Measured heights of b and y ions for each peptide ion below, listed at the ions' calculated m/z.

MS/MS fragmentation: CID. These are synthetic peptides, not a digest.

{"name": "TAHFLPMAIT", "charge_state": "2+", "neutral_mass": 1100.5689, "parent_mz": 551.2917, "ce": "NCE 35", "peak_list": [[173.092, 1, "b2"], [233.150, 18, "y2"], [304.187, 2, "y3"], [310.151, 1, "b3"], [399.702, 1, "b7^2"], [435.221, 101, "b8^2"], [435.227, 101, "y4"], [457.219, 3, "b4"], [465.249, 2, "y8^2"], [491.763, 999, "b9^2"], [500.768, 1, "y9^2"], [532.280, 48, "y5"], [570.303, 41, "b5"], [645.364, 1, "y6"], [667.356, 1, "b6"], [792.432, 1, "y7"], [798.397, 12, "b7"], [869.434, 139, "b8"], [929.491, 1, "y8"], [982.518, 35, "b9"], [1000.528, 1, "y9"]]}

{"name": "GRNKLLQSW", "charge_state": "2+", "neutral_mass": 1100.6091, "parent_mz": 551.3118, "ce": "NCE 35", "peak_list": [[205.097, 517, "y1"], [214.130, 47, "b2"], [292.129, 611, "y2"], [328.173, 184, "b3"], [341.722, 95, "b6^2"], [405.751, 197, "b7^2"], [420.188, 183, "y3"], [444.751, 43, "y7^2"], [449.267, 871, "b8^2"], [456.268, 296, "b4"], [522.801, 45, "y8^2"], [533.272, 237, "y4"], [569.352, 396, "b5"], [646.356, 63, "y5"], [682.436, 999, "b6"], [774.451, 39, "y6"], [810.494, 938, "b7"], [888.494, 55, "y7"], [897.526, 86, "b8"]]}

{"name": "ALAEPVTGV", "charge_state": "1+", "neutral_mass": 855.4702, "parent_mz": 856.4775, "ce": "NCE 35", "peak_list": [[256.166, 4, "b3"], [276.155, 55, "y3"], [375.224, 7, "y4"], [385.208, 46, "b4"], [472.277, 999, "y5"], [482.261, 44, "b5"], [581.329, 384, "b6"], [601.319, 117, "y6"], [672.356, 80, "y7"], [682.377, 468, "b7"], [739.398, 295, "b8"], [785.440, 2, "y8"]]}

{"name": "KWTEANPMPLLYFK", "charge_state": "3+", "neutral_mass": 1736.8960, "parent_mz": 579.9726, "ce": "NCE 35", "peak_list": [[208.618, 1, "b3^2"], [229.126, 7, "y3^2"], [273.140, 1, "b4^2"], [285.668, 3, "y4^2"], [294.181, 57, "y2"], [308.658, 5, "b5^2"], [315.182, 3, "b2"], [342.210, 2, "y5^2"], [365.680, 42, "b6^2"], [390.736, 218, "y6^2"], [414.206, 399, "b7^2"], [416.229, 9, "b3"], [456.257, 3, "y7^2"], [457.245, 45, "y3"], [479.726, 374, "b8^2"], [504.783, 191, "y8^2"], [528.253, 9, "b9^2"], [545.272, 21, "b4"], [561.804, 25, "y9^2"], [570.329, 61, "y4"], [597.323, 3, "y10^2"], [616.309, 17, "b5"], [641.337, 16, "b11^2"], [661.844, 4, "y11^2"], [683.413, 9, "y5"], [712.368, 16, "y12^2"], [722.868, 7, "b12^2"], [730.352, 224, "b6"], [780.465, 999, "y6"], [796.403, 14, "b13^2"], [805.408, 11, "y13^2"], [827.405, 69, "b7"], [911.506, 10, "y7"], [958.445, 59, "b8"], [1008.559, 33, "y8"], [1122.602, 1, "y9"]]}

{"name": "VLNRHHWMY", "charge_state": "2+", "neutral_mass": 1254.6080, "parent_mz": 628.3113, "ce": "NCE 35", "peak_list": [[182.081, 6, "y1"], [213.160, 11, "b2"], [242.156, 18, "b4^2"], [313.122, 47, "y2"], [327.203, 9, "b3"], [379.214, 111, "b6^2"], [387.163, 8, "y5^2"], [465.214, 45, "y6^2"], [472.254, 875, "b7^2"], [483.304, 92, "b4"], [499.201, 117, "y3"], [522.235, 98, "y7^2"], [537.774, 999, "b8^2"], [578.777, 132, "y8^2"], [620.363, 187, "b5"], [636.260, 47, "y4"], [757.422, 528, "b6"], [773.319, 34, "y5"], [929.420, 12, "y6"], [943.501, 77, "b7"], [1043.463, 44, "y7"], [1074.541, 8, "b8"], [1156.547, 1, "y8"]]}

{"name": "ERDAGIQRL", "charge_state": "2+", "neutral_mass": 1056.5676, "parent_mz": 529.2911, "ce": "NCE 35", "peak_list": [[265.122, 3, "b5^2"], [265.176, 3, "y4^2"], [286.151, 95, "b2"], [288.203, 21, "y2"], [321.664, 9, "b6^2"], [329.206, 28, "y6^2"], [386.719, 1, "y7^2"], [401.178, 276, "b3"], [416.262, 204, "y3"], [463.744, 508, "b8^2"], [464.770, 999, "y8^2"], [529.237, 9, "b5"], [529.346, 9, "y4"], [586.367, 89, "y5"], [642.321, 79, "b6"], [657.404, 352, "y6"], [770.379, 73, "b7"], [772.431, 162, "y7"], [926.480, 2, "b8"], [928.532, 5, "y8"]]}

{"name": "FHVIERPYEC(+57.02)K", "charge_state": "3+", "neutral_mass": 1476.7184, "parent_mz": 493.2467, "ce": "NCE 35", "peak_list": [[143.071, 1, "b2^2"], [147.113, 5, "y1"], [249.147, 1, "b4^2"], [285.135, 258, "b2"], [300.128, 1, "y4^2"], [307.143, 43, "y2"], [313.668, 1, "b5^2"], [348.655, 7, "y5^2"], [384.203, 86, "b3"], [391.719, 19, "b6^2"], [426.705, 29, "y6^2"], [436.186, 34, "y3"], [440.245, 4, "b7^2"], [491.227, 1, "y7^2"], [497.287, 2, "b4"], [521.777, 4, "b8^2"], [547.769, 163, "y8^2"], [586.298, 51, "b9^2"], [597.303, 999, "y9^2"], [599.249, 10, "y4"], [626.330, 9, "b5"], [665.832, 57, "y10^2"], [666.314, 57, "b10^2"], [696.302, 30, "y5"], [782.431, 4, "b6"], [852.403, 4, "y6"], [879.484, 1, "b7"], [981.446, 8, "y7"], [1042.547, 1, "b8"], [1094.530, 1, "y8"], [1171.589, 1, "b9"]]}

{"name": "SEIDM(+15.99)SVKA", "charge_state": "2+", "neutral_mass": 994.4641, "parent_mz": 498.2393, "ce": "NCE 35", "peak_list": [[217.082, 424, "b2"], [218.150, 250, "y2"], [276.147, 1, "y5^2"], [317.218, 18, "y3"], [330.166, 85, "b3"], [333.660, 2, "y6^2"], [390.202, 215, "y7^2"], [404.250, 152, "y4"], [445.193, 64, "b4"], [453.715, 198, "b8^2"], [551.286, 72, "y5"], [592.228, 53, "b5"], [666.313, 404, "y6"], [679.260, 19, "b6"], [778.329, 396, "b7"], [779.397, 999, "y7"], [906.424, 15, "b8"], [908.439, 4, "y8"]]}

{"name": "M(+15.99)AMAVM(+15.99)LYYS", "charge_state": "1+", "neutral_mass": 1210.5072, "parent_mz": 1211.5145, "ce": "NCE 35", "peak_list": [[350.120, 3, "b3"], [421.157, 6, "b4"], [432.177, 2, "y3"], [520.226, 30, "b5"], [545.261, 3, "y4"], [667.261, 68, "b6"], [692.296, 68, "y5"], [780.345, 273, "b7"], [791.364, 25, "y6"], [862.401, 21, "y7"], [943.409, 767, "b8"], [993.442, 86, "y8"], [1064.479, 4, "y9"], [1106.472, 999, "b9"]]}